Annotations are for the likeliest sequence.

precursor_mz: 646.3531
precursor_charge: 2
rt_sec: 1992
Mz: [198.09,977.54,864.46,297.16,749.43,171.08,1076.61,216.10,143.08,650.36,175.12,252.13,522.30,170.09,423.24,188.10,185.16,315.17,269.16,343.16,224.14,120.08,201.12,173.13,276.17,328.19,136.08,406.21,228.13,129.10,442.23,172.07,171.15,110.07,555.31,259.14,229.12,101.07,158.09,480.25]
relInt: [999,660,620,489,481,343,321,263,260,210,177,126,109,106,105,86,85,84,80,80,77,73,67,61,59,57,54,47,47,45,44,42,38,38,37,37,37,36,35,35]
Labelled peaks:
175.12	y1 +R
276.17	y2 +T
423.24	y3 +F
522.30	y4 +V
650.36	y5 +Q
749.43	y6 +V
864.46	y7 +D
977.54	y8 +I
1076.61	y9 +V
216.10	b2 +[Carbamidomethyl]-GT
315.17	b3 +V
158.09	y1-NH3
259.14	y2-NH3
406.21	y3-NH3
198.09	b2-H2O
297.16	b3-H2O
188.10	a2
173.13	internal TV-CO
201.12	internal TV
228.13	internal VQ
229.12	internal ID
328.19	internal VID
343.16	internal DVQ
442.23	internal DVQV
101.07	Imm-Q
120.08	Imm-F
Best match: [Carbamidomethyl]-GTVIDVQVFTR - 0.65

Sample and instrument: Sample origin: Methylomonas sp. Sample details: strain: DH-1; material: cells; medium: nitrate mineral salts medium with 20% methane. The proteins were cleaved with trypsin. The spectra come from Q Exactive Plus, and fragmentation was by HCD.